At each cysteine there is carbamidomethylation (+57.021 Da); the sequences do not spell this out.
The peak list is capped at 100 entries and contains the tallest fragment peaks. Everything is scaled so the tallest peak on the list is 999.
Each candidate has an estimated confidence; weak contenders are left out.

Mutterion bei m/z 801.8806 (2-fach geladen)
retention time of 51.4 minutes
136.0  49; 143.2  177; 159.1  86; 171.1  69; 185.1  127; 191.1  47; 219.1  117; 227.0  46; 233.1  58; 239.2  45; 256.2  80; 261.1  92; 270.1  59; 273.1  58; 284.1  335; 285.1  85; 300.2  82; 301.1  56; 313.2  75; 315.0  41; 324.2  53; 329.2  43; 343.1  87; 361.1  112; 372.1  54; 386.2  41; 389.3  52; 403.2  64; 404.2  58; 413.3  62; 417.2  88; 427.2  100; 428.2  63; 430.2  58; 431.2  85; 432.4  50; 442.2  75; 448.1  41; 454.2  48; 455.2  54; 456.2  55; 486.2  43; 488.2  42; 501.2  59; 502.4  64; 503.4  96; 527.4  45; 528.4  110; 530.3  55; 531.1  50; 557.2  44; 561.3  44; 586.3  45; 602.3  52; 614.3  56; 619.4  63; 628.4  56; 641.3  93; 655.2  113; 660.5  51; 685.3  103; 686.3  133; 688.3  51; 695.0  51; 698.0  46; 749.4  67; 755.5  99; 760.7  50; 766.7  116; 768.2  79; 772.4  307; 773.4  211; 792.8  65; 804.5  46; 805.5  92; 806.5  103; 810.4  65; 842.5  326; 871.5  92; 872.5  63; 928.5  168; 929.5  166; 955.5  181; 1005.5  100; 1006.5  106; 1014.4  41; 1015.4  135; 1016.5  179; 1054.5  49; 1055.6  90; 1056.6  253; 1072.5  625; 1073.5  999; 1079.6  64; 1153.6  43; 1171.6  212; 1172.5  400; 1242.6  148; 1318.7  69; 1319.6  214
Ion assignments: y1 +R(+10.01) (185.1), y4 +AGN (427.2), y5 +T (528.4), y6 +I (641.3), y7 +N (755.5), y8 +S (842.5), y9 +I (955.5), y10 +T (1056.6), y11 +W (1242.6), b3 +EAC (361.1), b3-H2O (343.1), W immonium (159.1)
Candidate: EACWTISNITAGNR(+10.01)
Match confidence: 0.90
PTMs: a heavy SILAC label on R14
Error: -1.8 ppm
Explained intensity: 16%
Bonds covered: 9 of 13
Observed mass: 1601.747 Da

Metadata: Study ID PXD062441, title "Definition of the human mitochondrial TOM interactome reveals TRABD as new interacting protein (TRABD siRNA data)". Source species: Homo sapiens. Sample conditions: strain: HEK293 Flp-In T-REx; material: whole cell lysate; medium: SILAC DMEM high glucose with 10% dialyzed FBS; time: 72 h after siRNA transfection; silac mix: TRABD siRNA versus non-targeting siRNA. The digestion used trypsin. The measurements used Orbitrap Ascend as the mass spectrometer and HCD for fragmentation. Fragment m/z values are accurate only to about 0.5.